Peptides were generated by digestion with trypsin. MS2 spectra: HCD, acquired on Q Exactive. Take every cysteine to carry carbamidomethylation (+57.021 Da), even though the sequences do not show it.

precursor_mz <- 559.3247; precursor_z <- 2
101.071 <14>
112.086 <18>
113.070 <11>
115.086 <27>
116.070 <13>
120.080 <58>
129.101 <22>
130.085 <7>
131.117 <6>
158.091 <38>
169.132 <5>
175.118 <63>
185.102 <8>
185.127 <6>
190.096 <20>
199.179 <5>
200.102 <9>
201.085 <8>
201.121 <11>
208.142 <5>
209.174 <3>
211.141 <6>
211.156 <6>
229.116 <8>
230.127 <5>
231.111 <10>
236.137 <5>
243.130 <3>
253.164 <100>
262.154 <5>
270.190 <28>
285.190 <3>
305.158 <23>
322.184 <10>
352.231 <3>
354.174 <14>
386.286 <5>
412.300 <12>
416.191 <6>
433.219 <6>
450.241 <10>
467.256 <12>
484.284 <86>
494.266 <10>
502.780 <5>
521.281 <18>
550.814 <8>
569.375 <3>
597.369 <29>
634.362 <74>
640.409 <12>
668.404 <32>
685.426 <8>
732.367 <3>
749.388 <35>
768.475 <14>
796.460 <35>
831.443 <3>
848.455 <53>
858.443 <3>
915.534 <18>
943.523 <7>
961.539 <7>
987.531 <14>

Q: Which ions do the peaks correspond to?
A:
175.118,y1 +R
322.184,y2 +F
450.241,y3 +Q
521.281,y4 +A
634.362,y5 +L
749.388,y6 +D
848.455,y7 +V
502.780,y8(2+) +R
270.190,b2 +LR
484.284,b4 +VD
597.369,b5 +L
668.404,b6 +A
796.460,b7 +Q
943.523,b8 +F
158.091,y1-NH3
305.158,y2-NH3
433.219,y3-NH3
732.367,y6-NH3
987.531,y8-NH3
494.266,y8-NH3(2+)
253.164,b2-NH3
352.231,b3-NH3
467.256,b4-NH3
569.375,a5
640.409,a6
915.534,a8
550.814,p-NH3(2+)
185.127,LA internal
200.102,AQ internal
201.121,DL-CO internal
229.116,DL internal
101.071,immonium Q
112.086,immonium R-NH3
120.080,immonium F

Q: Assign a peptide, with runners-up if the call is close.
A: LRVDLAQFR
P(correct): 99%